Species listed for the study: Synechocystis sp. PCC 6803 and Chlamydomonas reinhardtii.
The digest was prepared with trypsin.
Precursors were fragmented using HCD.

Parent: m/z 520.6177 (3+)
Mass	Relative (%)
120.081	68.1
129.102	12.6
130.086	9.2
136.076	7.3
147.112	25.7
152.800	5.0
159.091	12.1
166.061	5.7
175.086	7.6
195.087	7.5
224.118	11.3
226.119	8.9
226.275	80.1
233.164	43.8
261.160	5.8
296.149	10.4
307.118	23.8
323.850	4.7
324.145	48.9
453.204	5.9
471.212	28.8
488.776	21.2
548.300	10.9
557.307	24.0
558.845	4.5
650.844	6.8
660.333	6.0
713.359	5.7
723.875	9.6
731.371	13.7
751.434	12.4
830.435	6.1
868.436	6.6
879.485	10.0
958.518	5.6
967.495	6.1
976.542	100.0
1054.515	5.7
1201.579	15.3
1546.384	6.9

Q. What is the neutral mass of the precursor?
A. M = (m/z − 1.00728) × 3 = 1558.831 Da.

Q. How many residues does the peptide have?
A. Peptide length = 13 residues.

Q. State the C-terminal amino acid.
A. Lysine, K.

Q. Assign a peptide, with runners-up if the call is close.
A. LFWHPQGTYLAVK
Est. probability: 0.99

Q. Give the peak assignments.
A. 976.542 y9, 120.081 immonium F, 324.145 int(WH), 233.164 a2, 471.212 int(FWH), 147.112 y1, 557.307 y10(2+), 488.776 y9(2+), 129.102 y1-H2O, 751.434 y7, 159.091 immonium W, 548.300 y10-H2O(2+), 296.149 int(WH-CO), 879.485 y8, 723.875 y12(2+), 130.086 y1-NH3, 226.119 int(PQ), 136.076 immonium Y, 660.333 int(PQGTYL), 261.160 b2

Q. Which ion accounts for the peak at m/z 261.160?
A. Peak at m/z 261.160, assigned b2: the first 2 residues (LF), charge 1+.